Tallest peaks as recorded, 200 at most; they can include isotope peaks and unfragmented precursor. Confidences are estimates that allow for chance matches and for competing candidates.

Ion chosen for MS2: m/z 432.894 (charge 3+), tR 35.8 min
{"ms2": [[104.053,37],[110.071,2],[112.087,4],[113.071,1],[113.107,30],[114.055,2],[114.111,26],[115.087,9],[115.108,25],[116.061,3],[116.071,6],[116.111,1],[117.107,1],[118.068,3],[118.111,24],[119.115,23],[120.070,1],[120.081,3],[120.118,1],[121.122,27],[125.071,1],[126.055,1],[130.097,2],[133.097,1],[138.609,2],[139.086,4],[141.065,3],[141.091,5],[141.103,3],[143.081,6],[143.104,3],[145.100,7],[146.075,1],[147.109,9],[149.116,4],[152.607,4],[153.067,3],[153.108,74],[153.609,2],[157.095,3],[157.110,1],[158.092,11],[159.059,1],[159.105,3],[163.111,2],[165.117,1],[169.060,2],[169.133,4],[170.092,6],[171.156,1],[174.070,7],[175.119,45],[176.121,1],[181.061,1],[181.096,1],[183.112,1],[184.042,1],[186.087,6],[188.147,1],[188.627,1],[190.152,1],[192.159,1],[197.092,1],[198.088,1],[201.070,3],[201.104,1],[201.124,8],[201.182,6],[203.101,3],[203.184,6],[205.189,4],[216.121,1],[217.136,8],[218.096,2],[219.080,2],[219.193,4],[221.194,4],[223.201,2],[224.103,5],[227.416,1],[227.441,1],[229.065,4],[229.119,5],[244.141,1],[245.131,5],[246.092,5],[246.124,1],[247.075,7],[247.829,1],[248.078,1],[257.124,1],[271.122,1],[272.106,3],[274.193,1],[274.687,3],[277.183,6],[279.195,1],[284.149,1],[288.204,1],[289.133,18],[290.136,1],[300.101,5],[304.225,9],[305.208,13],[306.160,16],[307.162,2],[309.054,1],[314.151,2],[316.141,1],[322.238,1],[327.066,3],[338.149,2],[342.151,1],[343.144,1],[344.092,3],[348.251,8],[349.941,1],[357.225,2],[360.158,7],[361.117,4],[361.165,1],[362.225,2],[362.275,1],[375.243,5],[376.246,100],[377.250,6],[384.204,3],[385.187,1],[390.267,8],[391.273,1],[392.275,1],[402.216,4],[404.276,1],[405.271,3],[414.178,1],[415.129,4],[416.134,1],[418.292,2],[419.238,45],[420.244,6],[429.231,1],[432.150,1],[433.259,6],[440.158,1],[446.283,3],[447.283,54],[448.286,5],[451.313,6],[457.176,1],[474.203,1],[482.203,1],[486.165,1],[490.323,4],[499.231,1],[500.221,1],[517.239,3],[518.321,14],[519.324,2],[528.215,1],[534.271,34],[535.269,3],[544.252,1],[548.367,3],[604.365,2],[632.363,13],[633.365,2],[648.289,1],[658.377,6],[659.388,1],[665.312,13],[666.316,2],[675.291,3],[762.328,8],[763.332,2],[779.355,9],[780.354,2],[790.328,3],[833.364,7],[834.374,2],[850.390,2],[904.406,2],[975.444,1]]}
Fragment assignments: 175.119 = y1 | 306.160 = y2 | 419.238 = y3 | 534.271 = y4 | 665.312 = y5 | 779.355 = y6 | 850.390 = y7 | 376.246 = b1 | 447.283 = b2 | 518.321 = b3 | 632.363 = b4 | 158.092 = y1-NH3 | 289.133 = y2-NH3 | 402.216 = y3-NH3 | 517.239 = y4-NH3 | 648.289 = y5-NH3 | 762.328 = y6-NH3 | 833.364 = y7-NH3 | 904.406 = y8-NH3 | 348.251 = a1 | 490.323 = a3 | 115.087 = internal AA-CO | 143.081 = internal AA | 186.087 = internal AN | 201.124 = internal DL-CO | 217.136 = internal LM-CO | 218.096 = internal NM-CO | 219.080 = internal MD-CO | 229.119 = internal DL | 245.131 = internal LM | 246.092 = internal NM | 247.075 = internal MD | 257.124 = internal AAN | 360.158 = internal MDL | 361.117 = internal NMD | 474.203 = internal NMDL | 104.053 = imm M | 112.087 = imm R-NH3 | 113.107 = tag reporter | 114.111 = tag reporter | 115.108 = tag reporter | 116.111 = tag reporter | 117.107 = tag reporter | 118.111 = tag reporter | 119.115 = tag reporter | 120.118 = tag reporter | 121.122 = tag reporter | 176.121 = y1 isotope | 248.078 = internal MD isotope | 290.136 = y2-NH3 isotope | 307.162 = y2 isotope | 361.165 = internal MDL isotope | 377.250 = b1 isotope | 420.244 = y3 isotope | 448.286 = b2 isotope | 519.324 = b3 isotope | 535.269 = y4 isotope | 633.365 = b4 isotope | 666.316 = y5 isotope | 763.332 = y6-NH3 isotope | 780.354 = y6 isotope | 834.374 = y7-NH3 isotope
Possible sequences:
  [iTRAQ8plex]-AAANMDLMR, 0.99
Modified residues: an iTRAQ 8-plex tag on the N-terminus
Intensity explained: 66%
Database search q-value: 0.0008
Measured neutral mass: 1295.660 Da
Order taken from the database: none

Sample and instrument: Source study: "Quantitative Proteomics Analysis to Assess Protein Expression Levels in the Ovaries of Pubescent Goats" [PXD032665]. The sample was obtained from Capra hircus. Conditions of this sample: strain: Anhui white goat; material: ovary; itraq mix: prepubertal and pubertal ovaries. The protease here was trypsin. The measurements were made on Q Exactive HF.